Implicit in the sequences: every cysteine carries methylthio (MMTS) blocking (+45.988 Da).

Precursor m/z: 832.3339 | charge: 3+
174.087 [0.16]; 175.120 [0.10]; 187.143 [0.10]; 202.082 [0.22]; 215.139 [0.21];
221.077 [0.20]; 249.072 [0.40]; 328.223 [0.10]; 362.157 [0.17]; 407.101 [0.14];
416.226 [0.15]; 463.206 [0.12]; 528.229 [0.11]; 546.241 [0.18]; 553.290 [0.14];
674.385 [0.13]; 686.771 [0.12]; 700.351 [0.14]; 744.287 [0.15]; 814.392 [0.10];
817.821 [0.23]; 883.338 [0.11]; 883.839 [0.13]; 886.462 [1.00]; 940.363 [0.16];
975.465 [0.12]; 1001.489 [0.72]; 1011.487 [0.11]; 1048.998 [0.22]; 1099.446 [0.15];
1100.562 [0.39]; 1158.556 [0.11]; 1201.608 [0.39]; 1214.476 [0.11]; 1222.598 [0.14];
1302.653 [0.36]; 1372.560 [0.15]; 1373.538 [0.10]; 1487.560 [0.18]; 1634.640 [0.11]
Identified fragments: 817.82 is y14 2+ | 202.08 is b2 | 1487.56 is y13 | 940.36 is y16 2+ | 174.09 is a2 | 1099.45 is y9 | 416.23 is y4 | 744.29 is y13 2+ | 1372.56 is y12 | 553.29 is y5 | 700.35 is y6 | 883.84 is y15 2+ isotope | 686.77 is y12 2+ | 1214.48 is y10 | 883.34 is y15 2+ | 1634.64 is y14 | 175.12 is y1
Best hit: NSEDGLNMFDGTDSCYFHSGPR, probability 99%
Mods: only the fixed ones
Elemental formula: C103H147N29O38S3
Theoretical neutral mass: 2493.9624 Da
Precursor mass error: +7.0 ppm
Intensity explained: 31%
Bonds covered: 12 of 21
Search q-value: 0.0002
Observed mass: 2493.980 Da
Order not shown by the fragments: N1-S2, E3-L6, G11-T12, S14-Y16, S19-P21
Another precursor seems to contribute: CVLTTVDPDTGIIDR, 2+, precursor 832.41. Ions: 249.07 is b2 | 362.16 is b3 | 463.21 is b4 | 674.39 is y6 | 886.46 is y8 | 1001.49 is y9 | 1100.56 is y10 | 1201.61 is y11 | 1302.65 is y12

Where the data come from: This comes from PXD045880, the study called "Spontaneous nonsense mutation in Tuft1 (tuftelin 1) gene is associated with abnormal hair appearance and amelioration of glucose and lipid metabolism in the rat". In terms of species, the sample is from Rattus norvegicus. Experimental condition: strain: BXH6 recombinant inbred; material: liver; genotype: Tuft1 nonsense mutant. The peptides result from digestion with trypsin. Which instrument and fragmentation? Orbitrap Exploris 480 and HCD.